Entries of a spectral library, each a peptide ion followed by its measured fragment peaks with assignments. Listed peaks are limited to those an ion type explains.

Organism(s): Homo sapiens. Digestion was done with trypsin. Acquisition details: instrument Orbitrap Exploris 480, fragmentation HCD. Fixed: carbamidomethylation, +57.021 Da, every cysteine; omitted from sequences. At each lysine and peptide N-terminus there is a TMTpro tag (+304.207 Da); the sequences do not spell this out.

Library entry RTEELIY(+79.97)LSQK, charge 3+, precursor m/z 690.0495
[1023.526] 27 "y5 M+1"
[1022.523] 23 "y5"
[933.531] 40 "b5"
[820.447] 25 "b4"
[803.421] 35 "b4-NH3"
[779.494] 26 "y4"
[701.867] 22 "b8++"
[666.410] 100 "y3"
[645.326] 69 "b7++"
[579.378] 31 "y2"
[562.351] 26 "y2-NH3"
[523.811] 53 "b6++"
[467.270] 53 "b5++"
[451.319] 75 "y1"
[410.727] 86 "b4++"
[346.206] 25 "b3++"
[305.214] 26 "whole tag"
[216.042] 34 "immonium Y(ph)"
Confidence: firm, 99%